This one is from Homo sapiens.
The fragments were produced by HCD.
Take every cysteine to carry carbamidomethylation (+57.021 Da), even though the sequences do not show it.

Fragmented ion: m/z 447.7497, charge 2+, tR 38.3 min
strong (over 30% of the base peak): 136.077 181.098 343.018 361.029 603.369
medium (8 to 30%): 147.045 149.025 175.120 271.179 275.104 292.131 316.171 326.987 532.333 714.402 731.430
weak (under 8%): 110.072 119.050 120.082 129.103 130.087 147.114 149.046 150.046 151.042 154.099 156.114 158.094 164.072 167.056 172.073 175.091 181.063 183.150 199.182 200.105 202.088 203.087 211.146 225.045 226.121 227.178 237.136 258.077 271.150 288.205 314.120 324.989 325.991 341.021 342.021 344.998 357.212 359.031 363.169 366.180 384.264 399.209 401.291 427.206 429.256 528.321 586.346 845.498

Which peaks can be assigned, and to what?
y1 +R at 175.120, y2 +L at 288.205, y3 +L at 401.291, y4 +M at 532.333, y5 +A at 603.369, y6 +Q at 731.430, b2 +YQ at 292.131, b3 +A at 363.169, y1-NH3 at 158.094, y2-NH3 at 271.179, y3-NH3 at 384.264, y5-NH3 at 586.346, y6-NH3 at 714.402, b2-NH3 at 275.104, int(AM-CO) at 175.091, int(LL-CO) at 199.182, int(QA) at 200.105, int(AM) at 203.087, int(LL) at 227.178, int(AML) at 316.171, int(AMLL) at 429.256, immonium Y at 136.077

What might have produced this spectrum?
YQAMLLR, 0.99

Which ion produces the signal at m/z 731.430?
m/z 731.430 is y6: the last 6 residues (QAMLLR), charge 1+.

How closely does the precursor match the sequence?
+6.2 ppm, based on a calculated m/z of 447.7469.

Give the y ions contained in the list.
y1, y2, y3, y4, y5 and y6.